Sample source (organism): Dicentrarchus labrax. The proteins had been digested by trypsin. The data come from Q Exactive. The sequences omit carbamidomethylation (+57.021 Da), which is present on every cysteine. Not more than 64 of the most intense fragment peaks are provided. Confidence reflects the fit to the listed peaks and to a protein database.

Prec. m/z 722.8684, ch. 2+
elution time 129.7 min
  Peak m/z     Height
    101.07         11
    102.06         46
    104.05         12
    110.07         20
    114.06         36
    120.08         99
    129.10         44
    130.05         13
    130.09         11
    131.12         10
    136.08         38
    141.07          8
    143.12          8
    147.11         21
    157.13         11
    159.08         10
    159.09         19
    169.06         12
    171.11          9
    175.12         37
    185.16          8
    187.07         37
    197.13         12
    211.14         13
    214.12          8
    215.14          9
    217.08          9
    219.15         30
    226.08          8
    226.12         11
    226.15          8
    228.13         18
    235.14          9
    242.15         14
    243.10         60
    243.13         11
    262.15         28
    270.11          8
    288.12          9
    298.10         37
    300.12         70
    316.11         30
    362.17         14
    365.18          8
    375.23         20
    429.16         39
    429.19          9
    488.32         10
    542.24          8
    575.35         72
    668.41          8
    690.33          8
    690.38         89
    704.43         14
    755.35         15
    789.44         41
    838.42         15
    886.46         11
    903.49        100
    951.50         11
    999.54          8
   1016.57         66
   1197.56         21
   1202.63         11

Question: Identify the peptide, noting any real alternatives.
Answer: (ac)-AEGELNVDSLISR, high

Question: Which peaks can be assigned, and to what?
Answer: 102.06 [E immonium], 114.06 [b_1], 159.08 [EG-CO internal], 169.06 [EG-H2O internal], 175.12 [y_1], 187.07 [EG internal], 214.12 [NV internal], 215.14 [EL-CO internal], 228.13 [LN internal], 243.10 [b_2], 243.13 [EL internal], 262.15 [y_2], 298.10 [EGE-H2O internal], 300.12 [b_3], 316.11 [EGE internal], 375.23 [y_3], 429.16 [b_4], 488.32 [y_4], 542.24 [b_5], 575.35 [y_5], 690.38 [y_6], 755.35 [b_7], 789.44 [y_7], 886.46 [y_8-NH3], 903.49 [y_8], 999.54 [y_9-NH3], 1016.57 [y_9], 1202.63 [y_11]

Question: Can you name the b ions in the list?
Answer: b1, b2, b3, b4, b5 and b7.

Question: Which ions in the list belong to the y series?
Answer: y1, y2, y3, y4, y5, y6, y7, y8, y9 and y11.

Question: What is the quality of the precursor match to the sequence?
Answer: The theoretical m/z is 722.8675, which gives an error of +1.2 ppm.